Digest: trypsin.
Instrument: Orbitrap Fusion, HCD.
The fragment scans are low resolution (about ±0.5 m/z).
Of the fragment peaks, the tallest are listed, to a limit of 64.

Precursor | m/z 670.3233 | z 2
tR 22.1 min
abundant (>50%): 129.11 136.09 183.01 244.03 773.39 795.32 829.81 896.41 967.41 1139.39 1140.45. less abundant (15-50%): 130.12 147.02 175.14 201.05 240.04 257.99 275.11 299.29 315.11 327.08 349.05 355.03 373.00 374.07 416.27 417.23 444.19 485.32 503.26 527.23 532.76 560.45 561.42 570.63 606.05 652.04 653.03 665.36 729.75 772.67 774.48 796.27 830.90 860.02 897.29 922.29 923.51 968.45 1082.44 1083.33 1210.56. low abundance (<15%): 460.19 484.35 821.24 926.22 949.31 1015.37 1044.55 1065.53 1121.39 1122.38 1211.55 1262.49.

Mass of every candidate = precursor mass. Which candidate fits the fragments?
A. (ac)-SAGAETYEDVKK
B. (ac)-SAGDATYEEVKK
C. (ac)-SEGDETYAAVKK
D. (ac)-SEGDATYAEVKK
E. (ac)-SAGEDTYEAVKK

B
Ion types: b and y; matched: 12 for A, 19 for B, 8 for C, 8 for D and 12 for E.

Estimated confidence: confident
Peak annotations: 183.01 -> b2-H2O, 896.41 -> y7, 129.11 -> y1-H2O, 795.32 -> y6, 1139.39 -> y10, 136.09 -> imm. Y, 967.41 -> y8, 606.05 -> y11^2, 897.29 -> y7+i, 147.02 -> y1, 968.45 -> y8+i, 275.11 -> y2, 257.99 -> b3, 1082.44 -> y9, 796.27 -> y6+i, 201.05 -> b2, 373.00 -> b4, 1083.33 -> y9+i, 532.76 -> y9-H2O^2, 444.19 -> b5, 503.26 -> y4, 561.42 -> y10-H2O^2, 355.03 -> b4-H2O, 1210.56 -> y11, 240.04 -> b3-H2O, 485.32 -> y4-H2O, 484.35 -> y8^2, 1121.39 -> y10-H2O, 1211.55 -> y11+i